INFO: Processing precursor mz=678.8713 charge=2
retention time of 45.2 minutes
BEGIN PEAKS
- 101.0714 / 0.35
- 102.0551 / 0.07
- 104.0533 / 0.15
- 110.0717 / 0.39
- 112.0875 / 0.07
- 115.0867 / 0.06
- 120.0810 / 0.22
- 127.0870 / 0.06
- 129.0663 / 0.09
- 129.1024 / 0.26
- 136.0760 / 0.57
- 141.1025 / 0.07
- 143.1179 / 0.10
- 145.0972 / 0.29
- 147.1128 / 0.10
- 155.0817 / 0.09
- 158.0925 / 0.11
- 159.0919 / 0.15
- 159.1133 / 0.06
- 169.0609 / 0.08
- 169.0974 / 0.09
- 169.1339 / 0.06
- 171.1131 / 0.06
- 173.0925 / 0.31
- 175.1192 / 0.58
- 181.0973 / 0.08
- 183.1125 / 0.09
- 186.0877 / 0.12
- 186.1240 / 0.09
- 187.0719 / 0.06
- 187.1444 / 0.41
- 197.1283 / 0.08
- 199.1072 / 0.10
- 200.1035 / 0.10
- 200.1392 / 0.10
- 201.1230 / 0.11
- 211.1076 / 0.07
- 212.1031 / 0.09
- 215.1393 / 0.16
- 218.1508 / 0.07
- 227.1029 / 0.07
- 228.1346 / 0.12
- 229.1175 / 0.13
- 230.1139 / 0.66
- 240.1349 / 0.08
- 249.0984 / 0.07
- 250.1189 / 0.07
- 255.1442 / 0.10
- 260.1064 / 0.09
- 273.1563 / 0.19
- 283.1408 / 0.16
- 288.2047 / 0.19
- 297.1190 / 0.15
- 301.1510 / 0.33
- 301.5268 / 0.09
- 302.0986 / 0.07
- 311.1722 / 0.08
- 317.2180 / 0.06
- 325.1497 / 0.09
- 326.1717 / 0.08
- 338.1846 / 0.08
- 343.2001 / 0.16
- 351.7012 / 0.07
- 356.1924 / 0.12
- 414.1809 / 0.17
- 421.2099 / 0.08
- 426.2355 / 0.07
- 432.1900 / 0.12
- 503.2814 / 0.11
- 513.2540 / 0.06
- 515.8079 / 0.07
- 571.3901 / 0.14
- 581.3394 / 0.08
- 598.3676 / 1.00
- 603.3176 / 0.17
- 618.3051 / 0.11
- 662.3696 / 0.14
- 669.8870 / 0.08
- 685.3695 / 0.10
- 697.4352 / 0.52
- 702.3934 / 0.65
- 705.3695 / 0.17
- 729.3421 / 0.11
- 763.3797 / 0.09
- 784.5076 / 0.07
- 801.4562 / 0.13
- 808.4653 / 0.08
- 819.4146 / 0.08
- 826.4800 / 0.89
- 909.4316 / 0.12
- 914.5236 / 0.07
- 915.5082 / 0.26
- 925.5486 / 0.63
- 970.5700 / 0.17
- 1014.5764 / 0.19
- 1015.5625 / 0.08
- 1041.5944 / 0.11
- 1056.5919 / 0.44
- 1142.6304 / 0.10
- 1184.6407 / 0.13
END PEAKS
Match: TAGAMVEVPAAALR (confidence 99%)
Chemical formula: C58H101N17O18S; Explained intensity: 52%; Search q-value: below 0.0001; Protein: Phosphoenolpyruvate-protein phosphotransferase (ptsP, A0ABY6I060); Neutral mass: 1355.728 Da
Peak identities:
598.3676: y6
826.4800: y8
230.1139: b3
925.5486: y9
175.1192: y1
697.4352: y7
1056.5919: y10
101.0714: int. AG-CO
301.1510: b4
173.0925: b2
145.0972: a2
288.2047: y2
273.1563: a4
414.1809: b5-H2O
283.1408: b4-H2O
104.0533: imm M
1184.6407: y12
229.1175: int. VE
432.1900: b5
201.1230: int. VE-CO
158.0925: y1-NH3
200.1035: int. AGA
129.0663: int. AG
169.0974: int. PA
212.1031: b3-H2O
155.0817: b2-H2O
260.1064: int. GAM
808.4653: y8-H2O
311.1722: int. PAAA
326.1717: int. EVP
240.1349: int. PAA
581.3394: y6-NH3
197.1283: int. VP
112.0875: imm R-NH3
102.0551: imm E
211.1076: int. VE-H2O
141.1025: int. PA-CO
169.1339: int. VP-CO
513.2540: b6-H2O

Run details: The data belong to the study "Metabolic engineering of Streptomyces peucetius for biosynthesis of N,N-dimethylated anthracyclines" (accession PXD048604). Taxonomy: Streptomyces peucetius subsp. caesius. Protease for the digest: trypsin. Peptides were fragmented with HCD and the spectra were recorded on Q Exactive HF.